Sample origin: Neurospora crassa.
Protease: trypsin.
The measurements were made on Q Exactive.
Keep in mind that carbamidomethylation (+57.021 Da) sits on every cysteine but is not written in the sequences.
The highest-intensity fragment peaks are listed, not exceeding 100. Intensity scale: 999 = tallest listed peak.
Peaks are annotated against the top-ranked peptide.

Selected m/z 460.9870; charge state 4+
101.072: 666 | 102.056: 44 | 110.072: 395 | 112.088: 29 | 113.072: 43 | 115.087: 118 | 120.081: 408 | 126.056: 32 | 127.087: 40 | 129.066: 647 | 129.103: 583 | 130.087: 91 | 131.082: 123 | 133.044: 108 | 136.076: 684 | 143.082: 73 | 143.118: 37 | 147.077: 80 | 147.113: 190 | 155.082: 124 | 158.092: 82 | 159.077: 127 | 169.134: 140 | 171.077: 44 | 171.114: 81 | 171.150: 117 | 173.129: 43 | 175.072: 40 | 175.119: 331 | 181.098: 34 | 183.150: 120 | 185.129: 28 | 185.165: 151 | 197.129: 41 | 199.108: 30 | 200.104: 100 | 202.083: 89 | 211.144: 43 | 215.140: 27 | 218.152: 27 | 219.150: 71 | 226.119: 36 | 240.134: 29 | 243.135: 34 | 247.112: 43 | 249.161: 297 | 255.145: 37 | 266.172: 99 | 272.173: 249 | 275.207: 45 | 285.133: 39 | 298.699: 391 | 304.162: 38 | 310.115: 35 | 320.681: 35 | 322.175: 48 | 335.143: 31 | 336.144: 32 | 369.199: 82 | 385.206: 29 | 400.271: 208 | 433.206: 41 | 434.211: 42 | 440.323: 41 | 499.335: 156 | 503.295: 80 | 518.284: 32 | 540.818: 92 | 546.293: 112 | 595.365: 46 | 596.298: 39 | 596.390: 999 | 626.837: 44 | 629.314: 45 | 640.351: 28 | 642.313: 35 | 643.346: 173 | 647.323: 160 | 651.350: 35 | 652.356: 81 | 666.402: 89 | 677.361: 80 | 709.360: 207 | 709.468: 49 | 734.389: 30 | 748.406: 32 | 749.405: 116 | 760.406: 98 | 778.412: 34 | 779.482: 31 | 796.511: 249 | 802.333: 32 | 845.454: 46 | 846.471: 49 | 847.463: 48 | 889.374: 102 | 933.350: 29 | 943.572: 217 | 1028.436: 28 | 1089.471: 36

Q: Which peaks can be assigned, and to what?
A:
ion	m/z
y1 +R	175.119
y2 +P	272.173
y3 +K	400.271
y4 +V	499.335
y5 +P	596.390
y5^2	298.699
y6 +I	709.468
y7 +S	796.511
y7^3	266.172
y8 +F	943.572
y9^2 +H	540.818
y11^2 +GD	626.837
y12^2 +T	677.361
y13^2 +N	734.389
b2 +GA	129.066
b3 +A	200.104
y1-17	158.092
y2-17	255.145
y7-17	779.482
a2	101.072
AA-28 internal	115.087
AS-28 internal	131.082
AA internal	143.082
SS-28 internal	147.077
AS internal	159.077
PV-28 internal	169.134
SS internal	175.072
IP-28 internal	183.150
PV internal	197.129
SN internal	202.083
IP internal	211.144
HF internal	285.133
GDH internal	310.115
imm(H)	110.072
imm(R-17)	112.088
imm(F)	120.081

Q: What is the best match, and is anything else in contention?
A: GAASSNTGDHFSIPVKPR [very strong, 99%]

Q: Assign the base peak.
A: That's y5 at m/z 596.390, in other words the last 5 residues (PVKPR), charge 1+.

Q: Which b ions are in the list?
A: b2 and b3.

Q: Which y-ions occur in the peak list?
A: y1, y2, y3, y4, y5, y6, y7, y8, y9, y11, y12 and y13.